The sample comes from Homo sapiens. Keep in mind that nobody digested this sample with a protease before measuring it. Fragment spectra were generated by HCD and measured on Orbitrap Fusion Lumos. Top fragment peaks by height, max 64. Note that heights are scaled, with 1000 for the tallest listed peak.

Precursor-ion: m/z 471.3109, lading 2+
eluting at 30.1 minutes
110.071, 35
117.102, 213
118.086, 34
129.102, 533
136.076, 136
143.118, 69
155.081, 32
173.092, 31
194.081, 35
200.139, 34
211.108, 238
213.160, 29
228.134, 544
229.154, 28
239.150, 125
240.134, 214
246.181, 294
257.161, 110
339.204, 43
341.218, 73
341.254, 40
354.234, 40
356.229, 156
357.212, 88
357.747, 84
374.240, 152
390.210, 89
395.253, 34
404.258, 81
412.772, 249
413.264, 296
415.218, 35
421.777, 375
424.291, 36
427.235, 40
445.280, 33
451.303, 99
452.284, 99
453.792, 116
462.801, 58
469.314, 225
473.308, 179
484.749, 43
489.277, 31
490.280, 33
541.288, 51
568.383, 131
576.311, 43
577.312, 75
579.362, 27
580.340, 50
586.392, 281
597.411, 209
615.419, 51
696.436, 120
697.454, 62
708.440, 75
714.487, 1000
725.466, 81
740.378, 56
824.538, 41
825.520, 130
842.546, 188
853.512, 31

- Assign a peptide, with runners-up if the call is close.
  VQKLVQKV (99%)

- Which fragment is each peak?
  y1: 118.086
y2: 246.181
y3: 374.240
y4: 473.308
y5: 586.392
y6: 714.487
y6^2+: 357.747
y7: 842.546
y7^2+: 421.777
b2: 228.134
b3: 356.229
b4: 469.314
b5: 568.383
b6: 696.436
b7: 824.538
b7^2+: 412.772
y2-NH3: 229.154
y3-NH3: 357.212
y6-NH3: 697.454
y7-NH3: 825.520
y7-NH3^2+: 413.264
b2-NH3: 211.108
b3-NH3: 339.204
b4-H2O: 451.303
b4-NH3: 452.284
b7-NH3^2+: 404.258
a2: 200.139
parent-NH3^2+: 462.801
int. LV: 213.160
int. QK: 257.161
int. LVQ: 341.218
int. KLV: 341.254